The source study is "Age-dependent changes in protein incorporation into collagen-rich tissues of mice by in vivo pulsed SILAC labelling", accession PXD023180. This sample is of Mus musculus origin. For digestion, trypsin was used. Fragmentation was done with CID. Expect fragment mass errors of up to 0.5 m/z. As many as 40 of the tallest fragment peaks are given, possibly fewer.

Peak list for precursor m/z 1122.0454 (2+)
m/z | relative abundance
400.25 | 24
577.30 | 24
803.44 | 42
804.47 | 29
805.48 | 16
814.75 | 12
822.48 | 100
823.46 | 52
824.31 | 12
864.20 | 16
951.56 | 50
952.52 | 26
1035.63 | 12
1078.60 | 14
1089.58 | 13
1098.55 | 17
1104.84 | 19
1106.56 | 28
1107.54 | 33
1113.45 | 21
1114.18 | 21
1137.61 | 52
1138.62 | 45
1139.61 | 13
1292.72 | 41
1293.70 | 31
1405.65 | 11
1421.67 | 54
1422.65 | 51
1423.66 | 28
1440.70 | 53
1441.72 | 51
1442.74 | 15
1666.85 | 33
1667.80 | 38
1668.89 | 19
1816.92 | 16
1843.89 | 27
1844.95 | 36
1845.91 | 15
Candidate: RSPVHPESSEGEEHSVVPQR - 90%
Modified residues: none | Calculated monoisotopic mass: 2242.0727 Da | Precursor mass error: +1.6 ppm | Backbone bonds with an ion: 6 of 19 | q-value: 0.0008 | Protein match: Filaggrin-2 (Flg2, Q2VIS4) | Organism: Mus musculus | Measured neutral mass: 2242.076 Da | Order taken from the database: R1-H5, P6-E7, S8-E10, G11-E12, H14-V17, P18-R20
Peak labels: 400.25 = y3; 577.30 = b5; 803.44 = b7; 822.48 = y7; 823.46 = y7+i; 951.56 = y8; 952.52 = y8+i; 1078.60 = a10; 1089.58 = b10-17; 1106.56 = b10; 1137.61 = y10; 1138.62 = y10+i; 1292.72 = b12; 1293.70 = b12+i; 1421.67 = b13; 1422.65 = b13+i; 1440.70 = y13; 1441.72 = y13+i; 1666.85 = y15; 1667.80 = y15+i; 1843.89 = b17; 1844.95 = b17+i